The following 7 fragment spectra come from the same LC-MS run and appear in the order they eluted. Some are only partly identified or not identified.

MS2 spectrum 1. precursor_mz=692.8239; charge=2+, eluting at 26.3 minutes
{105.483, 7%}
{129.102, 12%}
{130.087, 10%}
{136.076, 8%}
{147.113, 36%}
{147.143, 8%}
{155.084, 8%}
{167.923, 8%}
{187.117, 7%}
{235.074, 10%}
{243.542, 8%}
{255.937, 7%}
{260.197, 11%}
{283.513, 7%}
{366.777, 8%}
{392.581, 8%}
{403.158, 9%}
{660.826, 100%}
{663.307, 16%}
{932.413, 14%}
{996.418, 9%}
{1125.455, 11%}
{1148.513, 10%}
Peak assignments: 147.113 -> y1; 260.197 -> y2; 663.307 -> b5; 996.418 -> b8; 1125.455 -> b9; 129.102 -> y1-H2O; 130.087 -> y1-NH3; 932.413 -> b8-CH4SO; 660.826 -> precursor-CH4SO(2+); 136.076 -> Imm-Y
Top hit: YLDRN[Deamidated]AM[Oxidation]DELK
Certainty: 85%
Also possible: none
Calculated monoisotopic mass: 1383.6340 Da
Error: -0.6 ppm
Explained intensity: 68%
From protein: Allophycocyanin subunit beta-18 (apcF, P74551)
Position in protein: 18-28
Protein's organism: Synechocystis sp.
Observed mass: 1383.633 Da

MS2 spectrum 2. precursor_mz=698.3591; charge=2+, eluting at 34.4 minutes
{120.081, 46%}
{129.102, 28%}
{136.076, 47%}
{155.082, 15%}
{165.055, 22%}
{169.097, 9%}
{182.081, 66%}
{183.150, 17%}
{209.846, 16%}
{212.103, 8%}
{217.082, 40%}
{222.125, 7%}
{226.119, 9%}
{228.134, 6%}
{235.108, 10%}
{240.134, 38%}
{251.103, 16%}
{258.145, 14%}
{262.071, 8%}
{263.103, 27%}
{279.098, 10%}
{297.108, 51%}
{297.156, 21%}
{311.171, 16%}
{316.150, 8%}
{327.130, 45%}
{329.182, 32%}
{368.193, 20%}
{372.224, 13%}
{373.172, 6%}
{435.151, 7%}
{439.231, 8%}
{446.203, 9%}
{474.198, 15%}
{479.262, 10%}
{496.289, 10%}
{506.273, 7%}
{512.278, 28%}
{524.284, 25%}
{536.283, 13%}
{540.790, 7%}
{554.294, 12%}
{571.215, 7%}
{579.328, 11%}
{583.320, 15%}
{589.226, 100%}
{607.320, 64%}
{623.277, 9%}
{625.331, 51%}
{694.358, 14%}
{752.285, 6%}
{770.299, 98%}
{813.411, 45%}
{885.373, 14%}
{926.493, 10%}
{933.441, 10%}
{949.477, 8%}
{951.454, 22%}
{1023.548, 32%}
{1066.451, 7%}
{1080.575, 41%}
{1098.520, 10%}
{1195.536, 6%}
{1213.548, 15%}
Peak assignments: 372.224 -> y3; 926.493 -> y8; 1023.548 -> y9; 512.278 -> y9(2+); 1080.575 -> y10; 540.790 -> y10(2+); 217.082 -> b2; 316.150 -> b3; 373.172 -> b4; 129.102 -> y1-H2O; 258.145 -> y2-NH3; 694.358 -> y6-H2O
Top hit: TDVGPITT[Formyl]PNPQK
Certainty: 50%
Also possible: TDVGPIT[Formyl]TPNPQK (confidence 40%)
The site of the modification is ambiguous.
From protein: Slr0483 protein (slr0483, Q55176)
Position in protein: 28-40
Protein's organism: Synechocystis sp.
Observed mass: 1394.704 Da

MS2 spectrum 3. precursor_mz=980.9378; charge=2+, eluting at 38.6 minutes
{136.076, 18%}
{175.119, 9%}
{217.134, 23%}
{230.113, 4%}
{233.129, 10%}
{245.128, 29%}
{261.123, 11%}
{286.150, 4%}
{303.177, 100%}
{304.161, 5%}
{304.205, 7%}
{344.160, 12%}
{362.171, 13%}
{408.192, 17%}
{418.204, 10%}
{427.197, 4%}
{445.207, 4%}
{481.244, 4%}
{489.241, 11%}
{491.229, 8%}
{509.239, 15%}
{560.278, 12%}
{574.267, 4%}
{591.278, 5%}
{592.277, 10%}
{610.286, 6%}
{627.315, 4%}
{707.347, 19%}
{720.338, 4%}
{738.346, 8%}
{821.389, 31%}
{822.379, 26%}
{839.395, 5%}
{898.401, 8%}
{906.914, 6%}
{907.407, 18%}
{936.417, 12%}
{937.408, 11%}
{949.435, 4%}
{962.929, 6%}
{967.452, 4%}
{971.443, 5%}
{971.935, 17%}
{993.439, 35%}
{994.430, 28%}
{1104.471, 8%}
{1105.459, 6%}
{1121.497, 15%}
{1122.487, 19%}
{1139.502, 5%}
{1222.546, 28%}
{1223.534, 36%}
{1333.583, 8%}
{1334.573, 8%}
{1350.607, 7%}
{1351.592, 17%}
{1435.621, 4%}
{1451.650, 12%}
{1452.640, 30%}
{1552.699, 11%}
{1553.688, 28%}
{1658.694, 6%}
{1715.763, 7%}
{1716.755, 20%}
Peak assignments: 175.119 -> y1; 303.177 -> y2; 418.204 -> y3; 489.241 -> y4; 560.278 -> y5; 707.347 -> y6; 822.379 -> y7; 937.408 -> y8; 994.430 -> y9; 1122.487 -> y10; 1223.534 -> y11; 1351.592 -> y12; 1452.640 -> y13; 1553.688 -> y14; 1716.755 -> y15; 907.407 -> y16(2+); 245.128 -> b2; 408.192 -> b3; 509.239 -> b4; 610.286 -> b5; 738.346 -> b6; 839.395 -> b7; 967.452 -> b8; 1139.502 -> b10; 1658.694 -> b15; 286.150 -> y2-NH3; 1104.471 -> y10-H2O; 1105.459 -> y10-NH3; 1333.583 -> y12-H2O; 1334.573 -> y12-NH3; 1435.621 -> y13-NH3; 898.401 -> y16-H2O(2+); 491.229 -> b4-H2O; 592.277 -> b5-H2O; 720.338 -> b6-H2O; 821.389 -> b7-H2O; 949.435 -> b8-H2O; 1121.497 -> b10-H2O; 217.134 -> a2; 481.244 -> a4; 971.935 -> precursor-H2O(2+); 230.113 -> internal-TQ; 233.129 -> internal-PY-CO; 261.123 -> internal-PY; 344.160 -> internal-PYT-H2O; 362.171 -> internal-PYT; 591.278 -> internal-PYTTQ; 136.076 -> Imm-Y
Top hit: FPYTTQTQGN[Deamidated]N[Deamidated]FAADQR
Certainty: 95%
Also possible: none
Calculated monoisotopic mass: 1959.8599 Da
Error: +0.6 ppm
Explained intensity: 82%
From protein: C-phycocyanin alpha subunit (cpcA, Q54715)
Position in protein: 63-79
Protein's organism: Synechocystis sp.
Observed mass: 1959.861 Da

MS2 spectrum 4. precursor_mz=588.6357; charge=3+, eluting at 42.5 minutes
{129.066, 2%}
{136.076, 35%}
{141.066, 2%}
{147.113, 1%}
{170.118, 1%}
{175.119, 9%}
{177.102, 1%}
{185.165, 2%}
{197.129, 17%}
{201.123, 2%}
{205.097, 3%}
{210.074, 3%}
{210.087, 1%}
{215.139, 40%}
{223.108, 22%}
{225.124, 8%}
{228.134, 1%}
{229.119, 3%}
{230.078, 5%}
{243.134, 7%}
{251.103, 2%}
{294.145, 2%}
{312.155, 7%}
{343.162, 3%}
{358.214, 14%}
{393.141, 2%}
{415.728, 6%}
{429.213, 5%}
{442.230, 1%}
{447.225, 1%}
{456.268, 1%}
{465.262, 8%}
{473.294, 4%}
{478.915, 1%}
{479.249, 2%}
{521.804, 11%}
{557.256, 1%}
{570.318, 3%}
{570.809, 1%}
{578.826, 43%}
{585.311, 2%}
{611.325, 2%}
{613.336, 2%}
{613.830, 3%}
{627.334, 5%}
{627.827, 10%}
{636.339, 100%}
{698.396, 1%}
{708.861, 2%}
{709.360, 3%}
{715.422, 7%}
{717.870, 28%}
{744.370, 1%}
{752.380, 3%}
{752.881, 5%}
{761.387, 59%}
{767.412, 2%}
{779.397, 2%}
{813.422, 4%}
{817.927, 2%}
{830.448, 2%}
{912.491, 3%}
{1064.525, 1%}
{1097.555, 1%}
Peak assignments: 175.119 -> y1; 473.294 -> y4; 715.422 -> y6; 358.214 -> y6(2+); 830.448 -> y7; 415.728 -> y7(2+); 465.262 -> y8(2+); 521.804 -> y9(2+); 578.826 -> y10(2+); 636.339 -> y11(2+); 717.870 -> y12(2+); 478.915 -> y12(3+); 761.387 -> y13(2+); 817.927 -> y14(2+); 243.134 -> b2; 456.268 -> y4-NH3; 585.311 -> y5-NH3; 698.396 -> y6-NH3; 813.422 -> y7-NH3; 912.491 -> y8-NH3; 570.318 -> y10-NH3(2+); 627.334 -> y11-H2O(2+); 627.827 -> y11-NH3(2+); 708.861 -> y12-H2O(2+); 709.360 -> y12-NH3(2+); 752.380 -> y13-H2O(2+); 225.124 -> b2-H2O; 312.155 -> b3-H2O; 215.139 -> a2; 201.123 -> internal-LS; 223.108 -> internal-SY-CO; 228.134 -> internal-NL; 229.119 -> internal-DL; 230.078 -> internal-N[Deamidated]N; 251.103 -> internal-SY; 343.162 -> internal-N[Deamidated]NL; 393.141 -> internal-YN[Deamidated]N; 442.230 -> internal-N[Deamidated]NLV; 136.076 -> Imm-Y; 479.249 -> y12(3+) 13C; 752.881 -> y13-H2O(2+) 13C
Top hit: ELSYN[Deamidated]NLVDLEAARR
Certainty: 98%
Also possible: none
Calculated monoisotopic mass: 1762.8850 Da
Error: +0.2 ppm
Explained intensity: 89%
From protein: Bifunctional purine biosynthesis protein PurH (purH, P74741)
Position in protein: 244-258
Protein's organism: Synechocystis sp.
Observed mass: 1762.885 Da

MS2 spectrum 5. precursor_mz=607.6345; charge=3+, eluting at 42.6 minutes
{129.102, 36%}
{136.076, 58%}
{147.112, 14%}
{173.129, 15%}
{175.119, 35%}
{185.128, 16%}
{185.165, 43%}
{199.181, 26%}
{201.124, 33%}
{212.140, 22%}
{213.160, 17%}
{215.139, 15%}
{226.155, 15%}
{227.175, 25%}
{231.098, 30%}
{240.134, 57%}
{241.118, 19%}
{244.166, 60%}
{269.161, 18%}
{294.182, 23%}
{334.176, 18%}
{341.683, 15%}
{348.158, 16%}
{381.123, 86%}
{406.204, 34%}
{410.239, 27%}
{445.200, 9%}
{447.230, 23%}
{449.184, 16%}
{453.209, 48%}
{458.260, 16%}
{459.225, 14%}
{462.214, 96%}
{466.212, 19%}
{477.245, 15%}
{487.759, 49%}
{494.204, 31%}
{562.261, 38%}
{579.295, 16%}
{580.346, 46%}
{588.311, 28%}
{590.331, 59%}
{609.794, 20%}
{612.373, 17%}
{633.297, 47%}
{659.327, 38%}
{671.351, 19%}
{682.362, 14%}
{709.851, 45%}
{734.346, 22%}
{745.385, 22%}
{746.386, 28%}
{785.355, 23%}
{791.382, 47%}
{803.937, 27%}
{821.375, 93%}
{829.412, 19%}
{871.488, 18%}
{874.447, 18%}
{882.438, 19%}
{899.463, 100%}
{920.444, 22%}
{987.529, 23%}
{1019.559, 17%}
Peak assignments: 147.112 -> y1; 244.166 -> y2; 487.759 -> y9(2+); 609.794 -> y11(2+); 659.327 -> y12(2+); 709.851 -> y13(2+); 791.382 -> y14(2+); 240.134 -> b2; 129.102 -> y1-H2O; 226.155 -> y2-H2O; 212.140 -> a2; 136.076 -> Imm-Y
Top hit: [Delta:H(2)C(2)]-VNYTVEDIRADGMSPK
Certainty: 35%
Also possible: none
Observed mass: 1819.882 Da

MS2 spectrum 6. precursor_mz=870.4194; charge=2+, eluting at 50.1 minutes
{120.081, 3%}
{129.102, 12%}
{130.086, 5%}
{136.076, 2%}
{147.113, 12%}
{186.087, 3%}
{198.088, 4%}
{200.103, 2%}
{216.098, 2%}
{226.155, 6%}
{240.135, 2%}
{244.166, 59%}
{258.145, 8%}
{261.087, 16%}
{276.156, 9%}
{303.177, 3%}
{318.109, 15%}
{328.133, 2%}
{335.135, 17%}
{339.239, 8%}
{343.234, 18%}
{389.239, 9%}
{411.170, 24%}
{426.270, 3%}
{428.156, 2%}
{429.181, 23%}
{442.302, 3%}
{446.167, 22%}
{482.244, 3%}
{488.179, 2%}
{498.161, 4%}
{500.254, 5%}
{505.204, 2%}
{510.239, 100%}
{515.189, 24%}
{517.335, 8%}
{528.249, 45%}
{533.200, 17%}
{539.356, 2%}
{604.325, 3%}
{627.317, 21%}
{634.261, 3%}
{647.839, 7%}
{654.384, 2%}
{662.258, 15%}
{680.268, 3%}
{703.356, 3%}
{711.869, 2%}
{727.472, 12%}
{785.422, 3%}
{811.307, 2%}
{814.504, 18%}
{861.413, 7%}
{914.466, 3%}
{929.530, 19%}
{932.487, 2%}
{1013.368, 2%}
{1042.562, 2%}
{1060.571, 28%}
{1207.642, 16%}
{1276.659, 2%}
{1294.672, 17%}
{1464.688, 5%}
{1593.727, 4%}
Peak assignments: 147.113 -> y1; 276.156 -> y2; 389.239 -> y3; 517.335 -> y4; 727.472 -> y6; 814.504 -> y7; 929.530 -> y8; 1060.571 -> y9; 1207.642 -> y10; 604.325 -> y10(2+); 1294.672 -> y11; 647.839 -> y11(2+); 711.869 -> y12(2+); 261.087 -> b2; 318.109 -> b3; 446.167 -> b4; 533.200 -> b5; 680.268 -> b6; 811.307 -> b7; 1013.368 -> b9; 1464.688 -> b13; 1593.727 -> b14; 129.102 -> y1-H2O; 130.086 -> y1-NH3; 258.145 -> y2-H2O; 1042.562 -> y9-H2O; 1276.659 -> y11-H2O; 703.356 -> y12-NH3(2+); 428.156 -> b4-H2O; 515.189 -> b5-H2O; 662.258 -> b6-H2O; 505.204 -> a5; 861.413 -> precursor-H2O(2+); 186.087 -> internal-GQ; 198.088 -> internal-QS-H2O; 216.098 -> internal-QS; 339.239 -> internal-PLK; 426.270 -> internal-SPLK; 120.081 -> Imm-F; 136.076 -> Imm-Y
Top hit: YN[Ammonia-loss]GQSFMDSPLKIEK
Certainty: 70%
Also possible: none
Observed mass: 1738.824 Da

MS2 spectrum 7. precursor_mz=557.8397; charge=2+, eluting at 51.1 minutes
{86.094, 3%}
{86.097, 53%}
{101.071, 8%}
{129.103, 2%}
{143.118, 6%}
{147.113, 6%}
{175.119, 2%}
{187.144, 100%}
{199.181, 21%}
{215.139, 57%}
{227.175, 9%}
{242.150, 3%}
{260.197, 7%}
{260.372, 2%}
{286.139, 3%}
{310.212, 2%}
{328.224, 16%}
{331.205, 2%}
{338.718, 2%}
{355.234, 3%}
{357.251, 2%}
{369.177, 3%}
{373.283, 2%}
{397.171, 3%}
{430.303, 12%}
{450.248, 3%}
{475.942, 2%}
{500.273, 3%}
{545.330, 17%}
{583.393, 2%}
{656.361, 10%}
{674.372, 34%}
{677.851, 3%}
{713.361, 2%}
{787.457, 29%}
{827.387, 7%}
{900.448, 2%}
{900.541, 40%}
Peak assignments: 147.113 -> y1; 260.197 -> y2; 373.283 -> y3; 430.303 -> y4; 545.330 -> y5; 674.372 -> y6; 787.457 -> y7; 900.541 -> y8; 215.139 -> b2; 328.224 -> b3; 129.103 -> y1-H2O; 656.361 -> y6-H2O; 310.212 -> b3-H2O; 187.144 -> a2; 199.181 -> internal-LL-CO; 227.175 -> internal-LL; 286.139 -> internal-N[Deamidated]GI; 86.097 -> Imm-L/I
Top hit: TLLIEN[Deamidated]GILK
Certainty: 99%
Also possible: none
Calculated monoisotopic mass: 1113.6645 Da
Error: +0.3 ppm
Explained intensity: 87%
From protein: Metalloprotease slr1322 (slr1322, P74002)
Position in protein: 333-342
Protein's organism: Synechocystis sp.
Observed mass: 1113.665 Da

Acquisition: The biological material was derived from Synechocystis sp. PCC 6803 substr. GT-I. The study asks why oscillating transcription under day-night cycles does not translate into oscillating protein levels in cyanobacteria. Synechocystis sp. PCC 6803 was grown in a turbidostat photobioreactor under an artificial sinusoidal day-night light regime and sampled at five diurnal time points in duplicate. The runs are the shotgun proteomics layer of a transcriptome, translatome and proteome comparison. Sample details: strain: PCC 6803 substrain GT-I; material: cells; medium: BG-11; setting: turbidostat photobioreactor, artificial day-night light regime, 7% CO2. Digested with trypsin. Data were collected with HCD fragmentation on Q Exactive HF.